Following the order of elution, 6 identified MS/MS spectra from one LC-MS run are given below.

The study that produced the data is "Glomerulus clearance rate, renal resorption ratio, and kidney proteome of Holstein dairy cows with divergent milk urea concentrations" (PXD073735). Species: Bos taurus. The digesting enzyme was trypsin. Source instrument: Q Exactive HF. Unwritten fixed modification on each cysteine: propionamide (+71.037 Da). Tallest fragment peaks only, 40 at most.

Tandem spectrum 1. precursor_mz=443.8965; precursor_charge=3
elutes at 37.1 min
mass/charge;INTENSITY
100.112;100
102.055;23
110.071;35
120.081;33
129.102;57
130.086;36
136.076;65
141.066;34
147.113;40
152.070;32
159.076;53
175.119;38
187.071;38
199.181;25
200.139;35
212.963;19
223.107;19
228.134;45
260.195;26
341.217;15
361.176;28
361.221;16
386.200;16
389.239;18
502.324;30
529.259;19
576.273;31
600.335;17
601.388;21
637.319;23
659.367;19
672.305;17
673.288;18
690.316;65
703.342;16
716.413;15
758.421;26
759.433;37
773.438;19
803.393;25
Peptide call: GEGGILINSQGER
Match confidence: very strong
Not ruled out: -
Matched intensity: 30%
Backbone bonds with an ion: 5 of 12
Protein match: Succinate dehydrogenase [ubiquinone] flavoprotein subunit, mitochondrial (SDHA, P31039)
Protein positions: 314-326
Matched peaks: Imm-E at 102.055, a2 at 159.076, y1 at 175.119, b2 at 187.071, GGI internal at 228.134, LIN internal at 341.217, y5 at 576.273, y6-H2O at 672.305, y6-NH3 at 673.288, y6 at 690.316, y7 at 803.393

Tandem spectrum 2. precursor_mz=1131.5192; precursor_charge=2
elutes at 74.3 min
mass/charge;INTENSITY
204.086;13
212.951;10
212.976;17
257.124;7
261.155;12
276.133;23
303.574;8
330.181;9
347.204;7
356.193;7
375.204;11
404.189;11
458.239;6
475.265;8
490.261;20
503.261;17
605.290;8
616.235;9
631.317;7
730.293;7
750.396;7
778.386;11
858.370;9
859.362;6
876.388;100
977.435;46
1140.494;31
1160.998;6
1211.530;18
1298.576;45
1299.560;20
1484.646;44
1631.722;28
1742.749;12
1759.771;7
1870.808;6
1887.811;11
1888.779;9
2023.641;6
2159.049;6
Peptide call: AGFVGAQFWSAYTPCDTQNK
Match confidence: very strong
Not ruled out: -
Matched intensity: 80%
Backbone bonds with an ion: 13 of 19
Protein match: Dipeptidase 1 (DPEP1, Q3SZM7)
Protein positions: 73-92
Matched peaks: GAQ internal at 257.124, y2 at 261.155, b3 at 276.133, a4 at 347.204, VGAQ internal at 356.193, b4 at 375.204, a6 at 475.265, y4 at 490.261, b6 at 503.261, y5 at 605.290, PCDTQ internal at 616.235, b7 at 631.317, a8 at 750.396, b8 at 778.386, y7-H2O at 858.370, y7-NH3 at 859.362, y7 at 876.388, y8 at 977.435, y9 at 1140.494, y10 at 1211.530, y11 at 1298.576, y12 at 1484.646, y13 at 1631.722, y14-NH3 at 1742.749, y14 at 1759.771, y16-NH3 at 1870.808, y16 at 1887.811

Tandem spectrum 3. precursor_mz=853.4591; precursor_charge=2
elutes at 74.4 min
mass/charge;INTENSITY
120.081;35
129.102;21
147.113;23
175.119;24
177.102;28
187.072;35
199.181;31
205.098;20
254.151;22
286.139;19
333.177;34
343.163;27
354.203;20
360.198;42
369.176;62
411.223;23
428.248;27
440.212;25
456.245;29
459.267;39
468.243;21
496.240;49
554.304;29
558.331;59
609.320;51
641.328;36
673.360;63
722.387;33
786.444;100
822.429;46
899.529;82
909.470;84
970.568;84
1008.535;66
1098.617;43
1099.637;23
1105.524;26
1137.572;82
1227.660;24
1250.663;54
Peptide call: GEVGLLEVSGGVLYADK
Match confidence: strong
Not ruled out: -
Matched intensity: 43%
Backbone bonds with an ion: 12 of 16
Protein match: Peroxisomal sarcosine oxidase (PIPOX, Q29RU9)
Protein positions: 137-153
Matched peaks: y1-H2O at 129.102, y1 at 147.113, b2 at 187.072, b3 at 286.139, y3 at 333.177, b4 at 343.163, a5 at 428.248, b5 at 456.245, y4 at 496.240, y5 at 609.320, y13-H2O++ at 673.360, y8 at 822.429, y9 at 909.470, y10 at 1008.535, y11 at 1137.572, y12 at 1250.663
Looks chimeric with: GFGTDEQAIIDVVANR/2 at m/z 852.93, with y1 at 175.119, b2 at 205.098, y3 at 360.198, y4 at 459.267, y5 at 558.331, y7 at 786.444, y8 at 899.529, y9 at 970.568, y11 at 1227.660

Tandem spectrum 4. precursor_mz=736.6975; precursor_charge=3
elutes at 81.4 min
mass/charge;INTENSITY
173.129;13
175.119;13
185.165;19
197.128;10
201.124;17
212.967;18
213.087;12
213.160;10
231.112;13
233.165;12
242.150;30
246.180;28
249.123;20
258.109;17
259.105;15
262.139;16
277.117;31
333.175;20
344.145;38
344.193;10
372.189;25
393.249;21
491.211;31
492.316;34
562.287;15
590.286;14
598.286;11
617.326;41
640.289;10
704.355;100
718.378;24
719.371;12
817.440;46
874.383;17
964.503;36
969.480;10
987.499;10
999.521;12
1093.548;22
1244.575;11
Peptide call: EFLQSGPDLQEFISGNLADK
Match confidence: strong
Not ruled out: -
Matched intensity: 56%
Backbone bonds with an ion: 9 of 19
Protein match: Lipoyl synthase, mitochondrial (LIAS, Q5BIP7)
Protein positions: 37-56
Matched peaks: IS-CO internal at 173.129, IS internal at 201.124, PD internal at 213.087, LQ internal at 242.150, a2 at 249.123, QE internal at 258.109, b2-H2O at 259.105, y2 at 262.139, b2 at 277.117, y3 at 333.175, b3-H2O at 372.189, y6 at 617.326, y7 at 704.355, y8 at 817.440, b8 at 874.383, y9 at 964.503, y10 at 1093.548, b11 at 1244.575

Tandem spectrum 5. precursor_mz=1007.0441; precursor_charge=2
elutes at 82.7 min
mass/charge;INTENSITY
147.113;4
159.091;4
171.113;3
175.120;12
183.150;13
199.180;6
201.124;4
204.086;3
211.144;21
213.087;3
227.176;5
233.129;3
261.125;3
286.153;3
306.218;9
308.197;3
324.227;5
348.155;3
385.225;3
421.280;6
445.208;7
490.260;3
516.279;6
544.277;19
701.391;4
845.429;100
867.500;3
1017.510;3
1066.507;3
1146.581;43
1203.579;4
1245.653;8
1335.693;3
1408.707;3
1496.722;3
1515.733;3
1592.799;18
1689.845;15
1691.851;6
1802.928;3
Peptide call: LPLPPSYVPVMLSELSDR
Match confidence: strong
Not ruled out: -
Matched intensity: 80%
Backbone bonds with an ion: 8 of 17
Protein match: UDP-glucuronosyltransferase (LOC100138908, A0A3Q1LYU5)
Protein positions: 190-207
Matched peaks: y1 at 175.120, a2 at 183.150, LS internal at 201.124, b2 at 211.144, b3-H2O at 306.218, PLP internal at 308.197, b3 at 324.227, PSY internal at 348.155, b4 at 421.280, PPSY internal at 445.208, y4 at 490.260, PPSYV internal at 544.277, y15++ at 845.429, b8 at 867.500, y10 at 1146.581, y11 at 1245.653, y12 at 1408.707, y14 at 1592.799, y15 at 1689.845, y16 at 1802.928

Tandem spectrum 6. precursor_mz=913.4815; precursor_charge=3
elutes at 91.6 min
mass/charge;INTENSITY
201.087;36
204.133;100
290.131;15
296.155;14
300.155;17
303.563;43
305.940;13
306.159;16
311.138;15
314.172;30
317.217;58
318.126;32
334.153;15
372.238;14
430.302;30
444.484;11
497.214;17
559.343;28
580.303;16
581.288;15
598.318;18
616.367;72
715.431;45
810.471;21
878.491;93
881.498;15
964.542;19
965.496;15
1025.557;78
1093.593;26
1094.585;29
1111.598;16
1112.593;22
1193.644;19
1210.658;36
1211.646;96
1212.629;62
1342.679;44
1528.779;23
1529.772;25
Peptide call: EALLNGLVATEVWMWFYVGEIIGK
Match confidence: very strong
Not ruled out: -
Matched intensity: 88%
Backbone bonds with an ion: 17 of 23
Matched peaks: b2 at 201.087, y2 at 204.133, WM-CO internal at 290.131, b3-H2O at 296.155, GEI internal at 300.155, WF-CO internal at 306.159, FY internal at 311.138, b3 at 314.172, y3 at 317.217, WM internal at 318.126, WF internal at 334.153, y4 at 430.302, WFY internal at 497.214, y5 at 559.343, b6-H2O at 580.303, b6-NH3 at 581.288, b6 at 598.318, y6 at 616.367, y7 at 715.431, b8 at 810.471, y8 at 878.491, b9 at 881.498, b10-H2O at 964.542, y9 at 1025.557, b11-H2O at 1093.593, b11-NH3 at 1094.585, b11 at 1111.598, b11 iso1 at 1112.593, b12-NH3 at 1193.644, b12 at 1210.658, y10 at 1211.646, y11 at 1342.679, y12 at 1528.779, y12 iso1 at 1529.772